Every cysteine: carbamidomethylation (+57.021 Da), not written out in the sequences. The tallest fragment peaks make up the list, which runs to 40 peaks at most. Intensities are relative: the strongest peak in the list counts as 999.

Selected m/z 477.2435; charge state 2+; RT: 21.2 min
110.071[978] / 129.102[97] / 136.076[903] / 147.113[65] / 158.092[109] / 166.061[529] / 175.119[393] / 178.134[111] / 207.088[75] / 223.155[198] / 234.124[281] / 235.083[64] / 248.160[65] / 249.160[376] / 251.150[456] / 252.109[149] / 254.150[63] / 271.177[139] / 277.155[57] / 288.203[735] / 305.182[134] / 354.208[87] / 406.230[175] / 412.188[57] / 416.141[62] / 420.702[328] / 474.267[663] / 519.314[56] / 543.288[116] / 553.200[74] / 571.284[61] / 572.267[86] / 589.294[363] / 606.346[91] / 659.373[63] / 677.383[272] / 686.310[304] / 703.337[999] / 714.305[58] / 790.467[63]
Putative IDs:
1. HLDDQGLR: 0.80
2. LHDDQGLR: 0.10
Assignments (top candidate): 175.119 y1, 288.203 y2, 703.337 y6, 251.150 b2, 158.092 y1-17, 271.177 y2-17, 571.284 y5-17, 686.310 y6-17, 223.155 a2, 416.141 int DDQG, 110.071 immonium H
Probable second peptide in the scan: YLASLTGTK/2 at m/z 477.27, with 147.113 y1, 248.160 y2, 277.155 b2, 305.182 y3, 406.230 y4, 519.314 y5, 606.346 y6, 677.383 y7, 790.467 y8

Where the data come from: The sample was prepared from Scylla paramamosain. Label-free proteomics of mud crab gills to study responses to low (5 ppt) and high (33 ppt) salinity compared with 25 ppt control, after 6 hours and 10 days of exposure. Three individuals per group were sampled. Cleaved with trypsin. Instrument used: Orbitrap Fusion Lumos. Fragmentation used: HCD.